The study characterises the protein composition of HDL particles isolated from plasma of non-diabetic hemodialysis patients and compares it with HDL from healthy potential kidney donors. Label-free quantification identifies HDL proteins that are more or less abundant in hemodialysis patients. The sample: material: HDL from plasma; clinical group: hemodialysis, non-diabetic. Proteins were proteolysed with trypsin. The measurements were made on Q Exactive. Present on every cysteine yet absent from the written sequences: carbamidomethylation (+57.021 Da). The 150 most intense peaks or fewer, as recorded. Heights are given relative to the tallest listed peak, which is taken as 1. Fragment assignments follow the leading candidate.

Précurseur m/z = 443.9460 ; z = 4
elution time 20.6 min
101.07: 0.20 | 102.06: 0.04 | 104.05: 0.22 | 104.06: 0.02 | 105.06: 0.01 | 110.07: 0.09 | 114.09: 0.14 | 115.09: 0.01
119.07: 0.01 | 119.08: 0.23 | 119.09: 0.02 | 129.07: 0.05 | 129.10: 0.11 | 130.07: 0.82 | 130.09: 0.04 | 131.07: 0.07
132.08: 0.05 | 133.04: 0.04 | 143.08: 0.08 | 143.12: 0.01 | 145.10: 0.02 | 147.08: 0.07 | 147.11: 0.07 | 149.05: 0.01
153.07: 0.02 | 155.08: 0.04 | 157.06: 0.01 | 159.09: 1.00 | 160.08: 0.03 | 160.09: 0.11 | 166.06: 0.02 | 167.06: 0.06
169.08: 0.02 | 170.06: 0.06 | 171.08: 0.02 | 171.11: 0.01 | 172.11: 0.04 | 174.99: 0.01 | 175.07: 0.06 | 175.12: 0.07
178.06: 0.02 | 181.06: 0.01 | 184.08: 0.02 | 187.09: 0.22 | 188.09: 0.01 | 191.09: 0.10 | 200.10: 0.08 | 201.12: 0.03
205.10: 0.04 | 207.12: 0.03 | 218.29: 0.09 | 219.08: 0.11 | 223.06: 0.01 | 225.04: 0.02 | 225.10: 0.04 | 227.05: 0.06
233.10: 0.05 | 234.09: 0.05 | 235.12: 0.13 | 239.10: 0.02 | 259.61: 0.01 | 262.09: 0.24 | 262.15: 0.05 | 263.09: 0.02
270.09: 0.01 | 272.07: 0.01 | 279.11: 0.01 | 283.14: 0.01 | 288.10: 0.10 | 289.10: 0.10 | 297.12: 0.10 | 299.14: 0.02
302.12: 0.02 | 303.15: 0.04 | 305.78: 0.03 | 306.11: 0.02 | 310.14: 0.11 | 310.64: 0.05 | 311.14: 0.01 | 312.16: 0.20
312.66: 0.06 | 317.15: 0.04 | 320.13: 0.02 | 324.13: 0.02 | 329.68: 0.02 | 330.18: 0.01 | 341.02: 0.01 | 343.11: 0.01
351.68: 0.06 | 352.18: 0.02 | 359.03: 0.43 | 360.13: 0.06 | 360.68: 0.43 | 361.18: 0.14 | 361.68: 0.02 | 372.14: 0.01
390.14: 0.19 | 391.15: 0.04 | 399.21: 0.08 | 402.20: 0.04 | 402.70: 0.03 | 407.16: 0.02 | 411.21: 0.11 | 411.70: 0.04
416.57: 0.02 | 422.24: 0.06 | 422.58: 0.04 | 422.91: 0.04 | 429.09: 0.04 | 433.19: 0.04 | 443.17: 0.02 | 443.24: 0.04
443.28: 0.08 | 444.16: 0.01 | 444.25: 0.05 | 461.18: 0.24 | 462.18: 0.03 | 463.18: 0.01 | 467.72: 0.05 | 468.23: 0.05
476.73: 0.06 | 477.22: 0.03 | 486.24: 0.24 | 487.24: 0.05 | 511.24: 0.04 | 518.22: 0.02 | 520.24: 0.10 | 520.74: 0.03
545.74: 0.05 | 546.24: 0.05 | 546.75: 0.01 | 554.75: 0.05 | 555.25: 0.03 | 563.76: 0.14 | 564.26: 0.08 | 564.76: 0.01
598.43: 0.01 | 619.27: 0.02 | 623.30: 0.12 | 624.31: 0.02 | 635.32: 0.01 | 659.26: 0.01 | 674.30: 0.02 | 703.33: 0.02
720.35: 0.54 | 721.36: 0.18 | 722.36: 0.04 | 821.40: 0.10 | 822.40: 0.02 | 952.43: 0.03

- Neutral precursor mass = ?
  1771.755 Da, from (m/z − 1.00728) × 4.

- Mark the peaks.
  - 175.12: y1
- 262.15: y2
- 399.21: y3
- 486.24: y4
- 623.30: y5
- 312.16: y5++
- 720.35: y6
- 360.68: y6++
- 821.40: y7
- 411.21: y7++
- 476.73: y8++
- 520.24: y9++
- 563.76: y10++
- 262.09: b2
- 390.14: b3
- 461.18: b4
- 468.23: y4-H2O
- 303.15: y5-H2O++
- 703.33: y6-NH3
- 351.68: y6-H2O++
- 402.20: y7-H2O++
- 467.72: y8-H2O++
- 511.24: y9-H2O++
- 554.75: y10-H2O++
- 372.14: b3-H2O
- 234.09: a2
- 433.19: a4
- 147.08: int(SS-CO)
- 157.06: int(SS-H2O)
- 172.11: int(QA-CO)
- 175.07: int(SS)
- 191.09: int(SM-CO)
- 200.10: int(QA)
- 205.10: int(MT-CO)
- 207.12: int(PH-CO)
- 219.08: int(SM)
- 225.10: int(HS)
- 233.10: int(MT)
- 235.12: int(PH)
- 288.10: int(SSM-H2O)
- 289.10: int(CQ)
- 302.12: int(SMT-H2O)
- 306.11: int(SSM)
- 320.13: int(SMT)
- 360.13: int(CQA)
- 407.16: int(SSMT)
- 546.24: int(PHSHS)
- 101.07: imm Q
- 104.05: imm M
- 110.07: imm H
- 133.04: imm C(cam)
- 159.09: imm W
- 105.06: imm M 13C
- 160.09: imm W 13C
- 263.09: b2 13C
- 312.66: y5++ 13C
- 352.18: y6-H2O++ 13C
- 361.18: y6++ 13C
- 361.68: y6++ 13C2
- 391.15: b3 13C
- 402.70: y7-H2O++ 13C
- 411.70: y7++ 13C
- 462.18: b4 13C
- 477.22: y8++ 13C
- 487.24: y4 13C
- 520.74: y9++ 13C
- 555.25: y10-H2O++ 13C
- 564.26: y10++ 13C
- 564.76: y10++ 13C2
- 624.31: y5 13C
- 721.36: y6 13C
- 722.36: y6 13C2
- 822.40: y7 13C

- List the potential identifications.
  1) TCQAWSSMTPHSHSR, 0.99

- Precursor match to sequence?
  m/z (calc) = 443.9452; error = +1.7 ppm.

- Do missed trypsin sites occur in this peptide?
  Missed sites: 0.

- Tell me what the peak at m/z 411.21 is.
  The annotation at m/z 411.21 is y7++, which stands for the last 7 residues (TPHSHSR), charge 2+.

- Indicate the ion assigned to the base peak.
  Peak m/z 159.09 -> imm W: the immonium ion of tryptophan.